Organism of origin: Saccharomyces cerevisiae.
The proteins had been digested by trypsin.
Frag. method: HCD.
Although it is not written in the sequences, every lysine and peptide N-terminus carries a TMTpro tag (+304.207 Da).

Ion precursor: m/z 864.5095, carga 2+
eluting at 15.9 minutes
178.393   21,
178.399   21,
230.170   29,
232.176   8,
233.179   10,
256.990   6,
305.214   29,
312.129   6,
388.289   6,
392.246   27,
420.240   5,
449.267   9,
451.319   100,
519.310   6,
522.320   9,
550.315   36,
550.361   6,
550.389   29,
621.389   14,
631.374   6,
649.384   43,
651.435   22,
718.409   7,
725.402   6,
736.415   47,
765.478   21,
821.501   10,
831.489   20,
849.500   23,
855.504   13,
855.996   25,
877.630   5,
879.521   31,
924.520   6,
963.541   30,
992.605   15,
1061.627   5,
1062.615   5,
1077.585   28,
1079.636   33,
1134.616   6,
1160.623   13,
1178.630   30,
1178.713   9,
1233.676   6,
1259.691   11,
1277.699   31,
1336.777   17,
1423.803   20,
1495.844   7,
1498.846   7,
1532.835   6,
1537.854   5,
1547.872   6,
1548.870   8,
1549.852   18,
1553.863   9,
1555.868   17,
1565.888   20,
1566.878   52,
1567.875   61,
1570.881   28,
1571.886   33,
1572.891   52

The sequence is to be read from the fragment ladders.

Precursor m/z 864.5095, charge 2+, neutral mass 1727.004 Da.

y series, read from the C-terminus, starting from water plus a proton (19.018):
y1 451.319: +432.301 = K(+304.21)
y2 550.389: +99.070 = V
y3 651.435: +101.046 = T
y4 765.478: +114.043 = N
y5 879.521: +114.043 = N
y6 992.605: +113.084 = L/I
y7 1079.636: +87.031 = S
y8 1178.713: +99.077 = V
y10 1336.777: +158.064 = maybe A + S, or G + T; order not shown
Whole peptide (MH+) minus the last y ion: 391.23 = S with the terminal +304.21

b series (read from the N-terminus; start 1.007, a proton):
b1 392.246: +391.239 = S with the terminal +304.21
b2 449.267: +57.021 = G
b3 550.315: +101.048 = T
b4 649.384: +99.069 = V
b5 736.415: +87.031 = S
b6 849.500: +113.085 = L/I
b7 963.541: +114.041 = N
b8 1077.585: +114.044 = N
b9 1178.630: +101.045 = T
b10 1277.699: +99.069 = V
The whole peptide (MH+ - H2O) lies 432.30 above the last b ion, matching K(+304.21)

The sequence assigned to this spectrum is SGTVSLNNTVK, and its computed mass is 1727.007 Da. The steps do not tell L from I, so the letters chosen there are not shown by the ladders.

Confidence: very high
Explained peaks: 305.214 -> intact tag | 392.246 -> b1 | 449.267 -> b2 | 451.319 -> y1 | 522.320 -> a3 | 550.315 -> b3 | 550.389 -> y2 | 621.389 -> a4 | 631.374 -> b4-18 | 649.384 -> b4 | 651.435 -> y3 | 718.409 -> b5-18 | 736.415 -> b5 | 765.478 -> y4 | 821.501 -> a6 | 831.489 -> b6-18 | 849.500 -> b6 | 855.504 -> precursor-18(2+) | 855.996 -> precursor-17(2+) | 879.521 -> y5 | 963.541 -> b7 | 992.605 -> y6 | 1061.627 -> y7-18 | 1062.615 -> y7-17 | 1077.585 -> b8 | 1079.636 -> y7 | 1160.623 -> b9-18 | 1178.630 -> b9 | 1178.713 -> y8 | 1259.691 -> b10-18 | 1277.699 -> b10 | 1336.777 -> y10